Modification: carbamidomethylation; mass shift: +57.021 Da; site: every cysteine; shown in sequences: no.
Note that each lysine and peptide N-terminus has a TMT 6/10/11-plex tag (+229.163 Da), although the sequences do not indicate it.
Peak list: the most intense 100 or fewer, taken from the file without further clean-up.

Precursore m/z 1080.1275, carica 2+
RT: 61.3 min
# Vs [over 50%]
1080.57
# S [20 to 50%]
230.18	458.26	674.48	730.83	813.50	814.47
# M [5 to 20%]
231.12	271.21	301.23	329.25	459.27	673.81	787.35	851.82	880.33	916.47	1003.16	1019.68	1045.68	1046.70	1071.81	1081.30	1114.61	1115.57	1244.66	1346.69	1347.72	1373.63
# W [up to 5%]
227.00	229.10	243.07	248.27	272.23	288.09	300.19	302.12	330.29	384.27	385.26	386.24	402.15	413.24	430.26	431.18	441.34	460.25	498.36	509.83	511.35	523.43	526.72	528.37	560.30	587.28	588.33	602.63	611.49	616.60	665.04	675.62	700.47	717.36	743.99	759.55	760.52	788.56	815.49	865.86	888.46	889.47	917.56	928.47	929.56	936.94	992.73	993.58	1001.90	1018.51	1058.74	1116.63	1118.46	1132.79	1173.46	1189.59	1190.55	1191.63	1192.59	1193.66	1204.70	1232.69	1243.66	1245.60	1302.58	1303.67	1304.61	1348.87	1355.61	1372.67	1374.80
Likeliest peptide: VTKEEWDIIEGLIR (high)
Mods: only the fixed ones
Precursor error: +0.0 ppm
Share of listed intensity explained: 34%
Bonds covered: 11 of 13
Protein: 2,4-dienoyl-CoA reductase [(3E)-enoyl-CoA-producing], mitochondrial (Decr1, Q9CQ62)
Location: 317-330
Species: Mus musculus
Observed mass: 2158.240 Da
Order not fixed by the main ion series: G11-L12, I13-R14
Fragment annotation: 288.09 -> y2 +IR, 458.26 -> y4 +GL, 587.28 -> y5 +E, 700.47 -> y6 +I, 813.50 -> y7 +I, 928.47 -> y8 +D, 1114.61 -> y9 +W, 1243.66 -> y10 +E, 1372.67 -> y11 +E, 329.25 -> b1 +V, 430.26 -> b2 +T, 916.47 -> b4 +KE, 1045.68 -> b5 +E, 1346.69 -> b7 +WD, 673.81 -> b7^2+, 730.83 -> b8^2+ +I, 271.21 -> y2-NH3, 384.27 -> y3-NH3, 1355.61 -> y11-NH3, 301.23 -> a1, 759.55 -> a3, 888.46 -> a4, 787.35 -> b3 or b9^2+, 459.27 -> y4 isotope, 917.56 -> b4 isotope, 1046.70 -> b5 isotope

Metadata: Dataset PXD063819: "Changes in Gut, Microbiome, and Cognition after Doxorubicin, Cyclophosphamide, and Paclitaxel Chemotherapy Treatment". Sample origin: Mus musculus. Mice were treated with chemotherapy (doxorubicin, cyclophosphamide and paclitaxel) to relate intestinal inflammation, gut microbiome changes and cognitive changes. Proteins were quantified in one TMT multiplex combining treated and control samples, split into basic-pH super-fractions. The protein sample was treated with trypsin for digestion. Spectrometer: Orbitrap Eclipse. The fragment scans are low resolution (about ±0.5 m/z).